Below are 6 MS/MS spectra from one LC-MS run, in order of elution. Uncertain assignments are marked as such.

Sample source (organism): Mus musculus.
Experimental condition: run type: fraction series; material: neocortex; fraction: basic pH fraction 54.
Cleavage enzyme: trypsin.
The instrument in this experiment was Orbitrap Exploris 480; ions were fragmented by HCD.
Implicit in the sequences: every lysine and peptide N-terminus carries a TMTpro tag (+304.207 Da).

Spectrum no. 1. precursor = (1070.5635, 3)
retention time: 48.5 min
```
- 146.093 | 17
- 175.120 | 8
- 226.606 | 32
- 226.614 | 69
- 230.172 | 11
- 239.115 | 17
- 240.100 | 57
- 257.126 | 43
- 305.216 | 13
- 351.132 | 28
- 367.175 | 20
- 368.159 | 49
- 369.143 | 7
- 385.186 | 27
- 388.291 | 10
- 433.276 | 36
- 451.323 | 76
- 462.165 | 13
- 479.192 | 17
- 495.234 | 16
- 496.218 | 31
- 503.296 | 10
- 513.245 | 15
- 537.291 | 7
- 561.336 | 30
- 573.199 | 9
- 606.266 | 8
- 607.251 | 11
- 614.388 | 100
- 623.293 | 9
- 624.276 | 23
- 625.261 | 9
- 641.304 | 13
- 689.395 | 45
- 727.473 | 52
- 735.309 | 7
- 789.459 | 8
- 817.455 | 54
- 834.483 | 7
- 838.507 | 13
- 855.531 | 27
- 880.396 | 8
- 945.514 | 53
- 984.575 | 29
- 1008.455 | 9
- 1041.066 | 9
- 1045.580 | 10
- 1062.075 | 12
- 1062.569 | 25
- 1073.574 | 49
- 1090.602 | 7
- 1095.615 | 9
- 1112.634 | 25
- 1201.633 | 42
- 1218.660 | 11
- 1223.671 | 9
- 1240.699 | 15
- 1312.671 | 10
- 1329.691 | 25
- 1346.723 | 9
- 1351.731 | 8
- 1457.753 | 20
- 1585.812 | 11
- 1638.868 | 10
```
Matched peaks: 451.323 y_1 | 614.388 y_2 | 727.473 y_3 | 855.531 y_4 | 984.575 y_5 | 1112.634 y_6 | 1240.699 y_7 | 433.276 b_1 | 561.336 b_2 | 689.395 b_3 | 817.455 b_4 | 945.514 b_5 | 1073.574 b_6 | 1201.633 b_7 | 1329.691 b_8 | 1457.753 b_9 | 1585.812 b_10 | 838.507 y_4-NH3 | 1095.615 y_6-NH3 | 1223.671 y_7-NH3 | 1351.731 y_8-NH3 | 1312.671 b_8-NH3 | 789.459 a_4 | 1045.580 a_6 | 257.126 int. QQ | 385.186 int. QQQ | 513.245 int. QQQQ | 305.216 whole tag
Proposed sequence: QQQQQQQQQQQQQQQEQLYK [0.99]
Modifications: only the fixed ones
Molecular formula: C122[13C]14H219N39[15N]4O46
Cleavages seen: 17 of 19
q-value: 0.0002
Neutral mass: 3208.669 Da

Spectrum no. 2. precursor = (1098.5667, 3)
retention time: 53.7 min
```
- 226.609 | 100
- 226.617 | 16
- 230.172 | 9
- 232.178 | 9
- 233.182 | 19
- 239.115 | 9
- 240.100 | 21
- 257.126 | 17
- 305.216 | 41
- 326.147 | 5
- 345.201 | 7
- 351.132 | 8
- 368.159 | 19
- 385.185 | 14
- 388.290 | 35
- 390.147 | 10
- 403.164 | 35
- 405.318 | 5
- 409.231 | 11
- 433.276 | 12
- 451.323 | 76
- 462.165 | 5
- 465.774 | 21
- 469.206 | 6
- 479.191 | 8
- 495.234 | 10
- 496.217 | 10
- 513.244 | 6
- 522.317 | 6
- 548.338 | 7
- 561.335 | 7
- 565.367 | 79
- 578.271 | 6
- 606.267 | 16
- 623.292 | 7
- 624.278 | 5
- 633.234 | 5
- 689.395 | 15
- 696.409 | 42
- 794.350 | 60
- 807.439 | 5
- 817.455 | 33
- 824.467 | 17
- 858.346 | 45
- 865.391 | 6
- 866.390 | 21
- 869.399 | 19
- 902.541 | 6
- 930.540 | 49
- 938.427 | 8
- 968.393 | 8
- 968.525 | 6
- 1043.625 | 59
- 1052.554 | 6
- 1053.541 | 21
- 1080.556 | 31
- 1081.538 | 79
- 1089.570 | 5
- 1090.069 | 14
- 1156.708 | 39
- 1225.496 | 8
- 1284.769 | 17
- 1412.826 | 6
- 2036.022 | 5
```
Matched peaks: 390.147 y_3 | 433.276 b_1 | 561.335 b_2 | 689.395 b_3 | 817.455 b_4 | 930.540 b_5 | 1043.625 b_6 | 1156.708 b_7 | 1284.769 b_8 | 1412.826 b_9 | 326.147 y_3-CH4SO | 968.393 y_8-NH3 | 902.541 a_5 | 305.216 whole tag
Proposed sequence: QQQQLLIQQQQQQQQQQPQQNHM[+15.9949]S [0.90]
Modifications: oxidation on M23
Molecular formula: C129[13C]7H222N44[15N]2O47S
Cleavages seen: 10 of 23
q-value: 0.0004
Neutral mass: 3292.678 Da

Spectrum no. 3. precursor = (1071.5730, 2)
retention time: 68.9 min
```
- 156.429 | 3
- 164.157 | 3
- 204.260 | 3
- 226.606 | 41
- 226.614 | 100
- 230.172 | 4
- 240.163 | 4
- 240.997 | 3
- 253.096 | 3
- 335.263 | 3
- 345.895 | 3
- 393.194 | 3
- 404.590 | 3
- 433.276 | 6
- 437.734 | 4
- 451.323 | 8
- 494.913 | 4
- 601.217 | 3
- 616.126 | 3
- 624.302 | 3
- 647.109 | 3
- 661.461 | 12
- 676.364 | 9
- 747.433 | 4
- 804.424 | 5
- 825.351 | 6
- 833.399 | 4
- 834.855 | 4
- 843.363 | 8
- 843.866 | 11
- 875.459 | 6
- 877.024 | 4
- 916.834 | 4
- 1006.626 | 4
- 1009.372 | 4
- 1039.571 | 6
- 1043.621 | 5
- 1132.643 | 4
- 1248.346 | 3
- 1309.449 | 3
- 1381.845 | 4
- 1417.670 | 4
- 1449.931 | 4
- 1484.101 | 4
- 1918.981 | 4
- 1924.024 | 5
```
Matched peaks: 451.323 y_1 | 661.461 y_3 | 433.276 b_1 | 676.364 b_3 | 804.424 b_5 | 875.459 b_6 | 1132.643 y_7-CH4SO | 1039.571 precursor-CH4SO++
Proposed sequence: QQDGAAAMEM[+15.9949]QPLK [0.50]; alternatively QQDGAAAM[+15.9949]EMQPLK [0.40]
Neutral mass: 2141.131 Da

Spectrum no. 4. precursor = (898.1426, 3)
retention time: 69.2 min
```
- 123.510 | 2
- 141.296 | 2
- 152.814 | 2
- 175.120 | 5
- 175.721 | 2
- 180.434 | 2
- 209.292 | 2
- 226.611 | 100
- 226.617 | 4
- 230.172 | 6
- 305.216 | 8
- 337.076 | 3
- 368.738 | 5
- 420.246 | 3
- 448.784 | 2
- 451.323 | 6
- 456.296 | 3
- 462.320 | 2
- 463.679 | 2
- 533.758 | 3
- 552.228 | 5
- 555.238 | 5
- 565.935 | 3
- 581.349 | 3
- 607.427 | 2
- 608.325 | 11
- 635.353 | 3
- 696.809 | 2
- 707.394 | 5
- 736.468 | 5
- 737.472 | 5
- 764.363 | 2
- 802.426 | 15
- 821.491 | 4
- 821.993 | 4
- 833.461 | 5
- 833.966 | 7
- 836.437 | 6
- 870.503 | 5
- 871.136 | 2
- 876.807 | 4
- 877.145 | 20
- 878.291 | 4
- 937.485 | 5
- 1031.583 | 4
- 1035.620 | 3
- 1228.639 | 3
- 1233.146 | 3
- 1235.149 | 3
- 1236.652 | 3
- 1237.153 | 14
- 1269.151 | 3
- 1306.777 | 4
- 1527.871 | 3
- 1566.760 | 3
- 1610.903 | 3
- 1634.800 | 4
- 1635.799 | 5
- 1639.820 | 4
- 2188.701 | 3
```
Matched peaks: 451.323 y_1 | 607.427 y_2 | 736.468 y_3 | 368.738 y_3++ | 1035.620 y_6 | 1306.777 y_9 | 608.325 b_3 | 707.394 b_4 | 836.437 b_5 | 937.485 b_6 | 876.807 precursor-CH4SO+++ | 305.216 whole tag
Proposed sequence: TSDVETM[+15.9949]SSQSALALDERK [0.90]
Modifications: oxidation on M7
Molecular formula: C99[13C]14H192N26[15N]4O42S
Cleavages seen: 9 of 18
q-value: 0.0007
Neutral mass: 2691.406 Da

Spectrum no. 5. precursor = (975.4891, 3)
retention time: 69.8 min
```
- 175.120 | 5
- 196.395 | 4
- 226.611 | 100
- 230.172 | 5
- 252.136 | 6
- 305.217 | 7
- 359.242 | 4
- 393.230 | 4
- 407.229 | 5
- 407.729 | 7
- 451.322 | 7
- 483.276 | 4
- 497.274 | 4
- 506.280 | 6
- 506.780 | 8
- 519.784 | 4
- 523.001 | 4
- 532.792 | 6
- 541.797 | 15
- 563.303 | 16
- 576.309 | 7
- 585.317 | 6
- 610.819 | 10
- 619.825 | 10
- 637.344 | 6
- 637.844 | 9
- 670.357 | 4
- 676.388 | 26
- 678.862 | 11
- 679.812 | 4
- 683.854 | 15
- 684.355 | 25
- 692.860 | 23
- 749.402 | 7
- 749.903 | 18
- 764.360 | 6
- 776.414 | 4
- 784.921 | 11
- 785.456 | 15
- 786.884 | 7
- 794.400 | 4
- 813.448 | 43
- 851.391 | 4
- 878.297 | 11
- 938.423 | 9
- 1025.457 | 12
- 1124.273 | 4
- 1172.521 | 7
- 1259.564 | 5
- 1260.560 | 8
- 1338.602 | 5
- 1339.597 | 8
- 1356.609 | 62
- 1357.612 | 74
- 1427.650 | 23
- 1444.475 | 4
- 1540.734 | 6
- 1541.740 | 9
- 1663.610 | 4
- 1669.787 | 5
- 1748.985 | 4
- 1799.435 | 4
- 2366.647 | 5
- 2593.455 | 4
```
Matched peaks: 175.120 y_1 | 252.136 y_5++ | 764.360 y_8 | 851.391 y_9 | 938.423 y_10 | 1025.457 y_11 | 1172.521 y_12 | 1259.564 y_13 | 1356.609 y_14 | 1427.650 y_15 | 1540.734 y_16 | 563.303 b_2 | 676.388 b_3 | 813.448 b_4 | 407.229 b_4++ | 506.280 b_6++ | 541.797 b_7++ | 585.317 b_8++ | 692.860 b_10++ | 749.402 b_11++ | 784.921 b_12++ | 1338.602 y_14-H2O | 497.274 b_6-H2O++ | 532.792 b_7-H2O++ | 576.309 b_8-H2O++ | 619.825 b_9-H2O++ | 683.854 b_10-H2O++ | 776.414 b_12-NH3++ | 785.456 a_4 | 305.217 whole tag | 684.355 b_10-H2O++ iso1 | 1260.560 y_13 iso1 | 1357.612 y_14 iso1 | 1541.740 y_16 iso1
Proposed sequence: EELHPTASSQLAPSFSSSSSSSSGPR [0.99]
Modifications: only the fixed ones
Molecular formula: C116[13C]7H195N33[15N]2O47
Cleavages seen: 17 of 25
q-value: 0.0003
Neutral mass: 2923.445 Da

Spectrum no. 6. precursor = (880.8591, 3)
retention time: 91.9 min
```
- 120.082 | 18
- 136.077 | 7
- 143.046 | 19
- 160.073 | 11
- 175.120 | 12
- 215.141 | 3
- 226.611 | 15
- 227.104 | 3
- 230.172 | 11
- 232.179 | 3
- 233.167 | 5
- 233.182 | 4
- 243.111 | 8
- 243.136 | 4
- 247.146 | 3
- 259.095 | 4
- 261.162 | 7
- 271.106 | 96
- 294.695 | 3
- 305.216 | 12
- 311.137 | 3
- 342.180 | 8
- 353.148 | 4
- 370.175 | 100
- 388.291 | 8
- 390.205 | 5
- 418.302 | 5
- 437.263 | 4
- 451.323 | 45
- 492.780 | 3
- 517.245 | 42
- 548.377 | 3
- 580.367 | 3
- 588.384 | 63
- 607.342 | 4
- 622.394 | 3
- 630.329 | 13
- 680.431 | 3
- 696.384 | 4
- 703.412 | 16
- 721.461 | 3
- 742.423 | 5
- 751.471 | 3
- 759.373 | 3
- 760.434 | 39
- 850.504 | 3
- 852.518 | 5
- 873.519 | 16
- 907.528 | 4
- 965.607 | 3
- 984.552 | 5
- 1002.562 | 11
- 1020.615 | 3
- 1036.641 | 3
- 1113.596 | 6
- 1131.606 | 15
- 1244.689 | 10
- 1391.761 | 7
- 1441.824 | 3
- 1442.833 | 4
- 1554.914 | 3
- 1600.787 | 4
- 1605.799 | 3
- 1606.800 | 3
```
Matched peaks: 175.120 y_1 | 1441.824 y_10 | 1554.914 y_11 | 607.342 b_4 | 120.082 imm. F | 305.216 whole tag | 1442.833 y_10 iso1
Proposed sequence: GASSPGILVLTTGLSKPFMR [0.60]
Neutral mass: 2639.555 Da